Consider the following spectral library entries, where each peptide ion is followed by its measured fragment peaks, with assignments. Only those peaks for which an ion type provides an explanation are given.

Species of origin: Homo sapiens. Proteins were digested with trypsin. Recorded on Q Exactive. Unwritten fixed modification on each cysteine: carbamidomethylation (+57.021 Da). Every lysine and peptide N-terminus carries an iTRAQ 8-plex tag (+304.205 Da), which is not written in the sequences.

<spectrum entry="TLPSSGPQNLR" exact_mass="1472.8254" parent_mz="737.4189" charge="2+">
<m_z>175.119 340.160 385.219 406.257 491.346 501.329 519.342 610.330 627.354 684.378 728.417 771.408 858.444 937.486 938.471 955.495 1068.579 1169.629</m_z>
<abundance>0.255 0.062 0.064 0.445 0.126 0.165 0.224 0.055 0.067 0.121 0.081 0.092 0.106 0.062 0.138 1.000 0.306 0.697</abundance>
<ion>"y1" "internal PQN" "y3-NH3" "b1" "a2" "b2-H2O" "b2" "y5-NH3" "y5" "y6" "precursor-H2O++" "y7" "y8" "y9-H2O" "y9-NH3" "y9" "y10" "b9-NH3"</ion>
</spectrum>
Posterior probability: 0.99

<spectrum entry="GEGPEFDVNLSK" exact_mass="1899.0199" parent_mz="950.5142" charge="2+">
<m_z>362.231 451.315 463.279 491.273 538.347 548.292 651.434 774.390 864.543 1036.485 1135.561 1249.605</m_z>
<abundance>0.622 1.000 0.323 0.809 0.349 0.364 0.162 0.282 0.180 0.483 0.147 0.234</abundance>
<ion>"b1" "y1" "a2" "b2" "y2" "b3" "y3" "b5" "y5" "b7" "b8" "b9"</ion>
</spectrum>
Posterior probability: 0.99

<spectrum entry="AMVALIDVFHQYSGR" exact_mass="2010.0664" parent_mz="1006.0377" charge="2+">
<m_z>101.071 110.071 136.076 175.119 305.208 376.245 479.291 507.285 606.353 677.386 747.345 790.468 993.487 1018.582 1221.588 1405.721 1504.808 1635.797</m_z>
<abundance>0.090 0.918 0.444 0.287 0.473 1.000 0.198 0.437 0.329 0.221 0.098 0.084 0.336 0.113 0.075 0.346 0.070 0.088</abundance>
<ion>"imm. Q" "imm. H" "imm. Y" "y1" "tag ion" "b1" "a2" "b2" "b3" "b4" "y6" "b5" "y8" "b7" "y10" "y12" "y13" "y14"</ion>
</spectrum>
Posterior probability: 0.99

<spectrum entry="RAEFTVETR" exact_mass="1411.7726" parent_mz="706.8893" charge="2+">
<m_z>112.087 158.092 175.119 259.140 276.167 446.250 455.257 461.310 504.790 569.312 633.396 644.363 661.392 697.885 698.379 752.393 891.500 892.486 909.503 952.471 980.576 1008.579 1109.620 1137.616</m_z>
<abundance>0.105 0.156 0.418 0.103 1.000 0.073 0.112 0.075 0.051 0.132 0.045 0.087 0.077 0.068 0.497 0.088 0.064 0.065 0.072 0.122 0.099 0.052 0.209 0.253</abundance>
<ion>"imm. R-NH3" "y1-NH3" "y1" "y2-NH3" "y2" "b5-H2O++" "b5++" "b1" "b6++" "b7++" "a3" "b3-NH3" "b3" "precursor-H2O++" "precursor-NH3++" "y6" "b5-H2O" "b5-NH3" "b5" "y8" "a6" "b6" "a7" "b7"</ion>
</spectrum>
Posterior probability: 0.99

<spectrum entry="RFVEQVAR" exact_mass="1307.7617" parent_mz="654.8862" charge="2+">
<m_z>101.071 112.087 157.109 158.092 175.119 229.130 246.156 418.747 461.310 473.284 482.778 532.312 567.830 584.318 591.350 602.328 645.882 646.373 690.420 701.393 808.493 819.463 836.488 848.462 947.520 964.550 1035.620 1063.622 1106.657 1134.654</m_z>
<abundance>0.086 0.174 0.060 0.220 1.000 0.140 0.059 0.117 0.118 0.246 0.640 0.170 0.056 0.056 0.154 0.072 0.074 0.881 0.146 0.088 0.109 0.104 0.264 0.312 0.122 0.257 0.188 0.101 0.188 0.094</abundance>
<ion>"imm. Q" "imm. R-NH3" "y1-H2O" "y1-NH3" "y1" "y2-NH3" "y2" "b4++" "b1" "y4" "b5++" "b6++" "b7++" "y5-H2O" "b2-NH3" "y5" "precursor-H2O++" "precursor-NH3++" "b3-NH3" "y6" "a4" "b4-NH3" "b4" "y7" "b5-NH3" "b5" "a6" "b6" "a7" "b7"</ion>
</spectrum>
Posterior probability: 0.99